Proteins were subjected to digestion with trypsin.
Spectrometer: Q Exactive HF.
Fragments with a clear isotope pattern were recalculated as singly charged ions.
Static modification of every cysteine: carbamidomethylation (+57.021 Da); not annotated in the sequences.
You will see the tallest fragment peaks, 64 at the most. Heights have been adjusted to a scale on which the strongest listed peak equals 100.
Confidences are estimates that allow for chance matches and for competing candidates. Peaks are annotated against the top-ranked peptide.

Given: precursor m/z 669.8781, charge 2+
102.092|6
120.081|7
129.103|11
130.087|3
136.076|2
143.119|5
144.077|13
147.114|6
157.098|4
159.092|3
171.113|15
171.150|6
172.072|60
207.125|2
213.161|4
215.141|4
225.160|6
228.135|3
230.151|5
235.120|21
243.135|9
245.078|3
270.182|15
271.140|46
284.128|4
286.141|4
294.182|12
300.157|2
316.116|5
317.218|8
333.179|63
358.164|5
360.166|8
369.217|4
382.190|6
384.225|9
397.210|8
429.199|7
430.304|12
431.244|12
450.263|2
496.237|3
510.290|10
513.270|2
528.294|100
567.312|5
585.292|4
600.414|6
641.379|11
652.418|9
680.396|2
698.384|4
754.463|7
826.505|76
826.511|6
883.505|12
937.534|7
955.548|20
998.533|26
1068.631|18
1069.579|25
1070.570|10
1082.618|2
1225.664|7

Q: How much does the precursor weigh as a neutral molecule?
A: Multiplying (m/z − 1.00728) by 2 gives a neutral mass of 1337.742 Da.

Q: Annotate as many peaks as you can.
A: 120.081 [imm. F], 129.103 [y1-H2O], 130.087 [y1-NH3], 143.119 [a2], 147.114 [y1], 171.113 [b2], 228.135 [internal-GVA], 270.182 [b3], 286.141 [internal-VAD], 294.182 [y2], 316.116 [internal-ADE], 358.164 [internal-DEL], 369.217 [y6-NH3^2+], 382.190 [internal-PHF], 429.199 [internal-ADEL], 431.244 [y3], 528.294 [y4], 585.292 [b6], 641.379 [y5], 754.463 [y6], 883.505 [y7], 998.533 [y8], 1069.579 [y9], 1225.664 [y11]

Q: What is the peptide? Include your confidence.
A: LGVADELIPHFK, 0.90

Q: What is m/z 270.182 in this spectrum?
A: The peak at m/z 270.182 is assigned to b3, which represents the first 3 residues (LGV), charge 1+.

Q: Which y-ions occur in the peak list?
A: y1, y2, y3, y4, y5, y6, y7, y8, y9 and y11.

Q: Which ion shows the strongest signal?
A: The peak at m/z 528.294 is y4: the last 4 residues (PHFK), charge 1+.